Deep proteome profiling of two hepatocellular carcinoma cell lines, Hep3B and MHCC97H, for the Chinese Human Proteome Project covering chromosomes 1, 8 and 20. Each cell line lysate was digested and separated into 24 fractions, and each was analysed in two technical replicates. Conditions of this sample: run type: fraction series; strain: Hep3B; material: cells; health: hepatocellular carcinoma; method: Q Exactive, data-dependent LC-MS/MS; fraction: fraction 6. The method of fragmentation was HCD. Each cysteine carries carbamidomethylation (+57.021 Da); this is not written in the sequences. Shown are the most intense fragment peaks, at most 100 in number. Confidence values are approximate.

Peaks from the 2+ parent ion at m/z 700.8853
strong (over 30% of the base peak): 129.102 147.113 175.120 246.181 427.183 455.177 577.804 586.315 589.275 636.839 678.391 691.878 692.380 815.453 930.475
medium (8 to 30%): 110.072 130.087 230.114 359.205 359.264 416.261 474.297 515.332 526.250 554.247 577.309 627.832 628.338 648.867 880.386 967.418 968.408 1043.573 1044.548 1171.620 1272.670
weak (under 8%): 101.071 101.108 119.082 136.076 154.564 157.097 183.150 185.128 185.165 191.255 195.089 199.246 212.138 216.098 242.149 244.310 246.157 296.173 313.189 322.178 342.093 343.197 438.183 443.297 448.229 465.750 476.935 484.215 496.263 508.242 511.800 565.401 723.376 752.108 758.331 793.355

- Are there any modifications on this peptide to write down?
  No reportable modification.

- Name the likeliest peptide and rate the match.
  KTQIDHYVGIAR (high)

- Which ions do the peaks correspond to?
    101.071 imm(Q)
  101.108 a1
  110.072 imm(H)
  129.102 VG-CO internal
  136.076 imm(Y)
  157.097 VG internal
  175.120 y1
  185.128 IA internal
  212.138 b2-H2O
  230.114 TQ internal
  242.149 QI internal
  246.157 y2
  343.197 TQI internal
  416.261 y4
  465.750 y8++
  515.332 y5
  577.309 y10-H2O++
  577.804 y10-NH3++
  586.315 b5
  627.832 y11-H2O++
  636.839 y11++
  678.391 y6
  691.878 precursor-H2O++
  692.380 precursor-NH3++
  723.376 b6
  815.453 y7
  930.475 y8
  1043.573 y9
  1171.620 y10
  1272.670 y11

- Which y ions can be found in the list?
  y1, y2, y4, y5, y6, y7, y8, y9, y10 and y11.

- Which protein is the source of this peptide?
  Reticulon-3 (RTN3, O95197), residues 998 to 1009.

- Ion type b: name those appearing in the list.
  b5 and b6.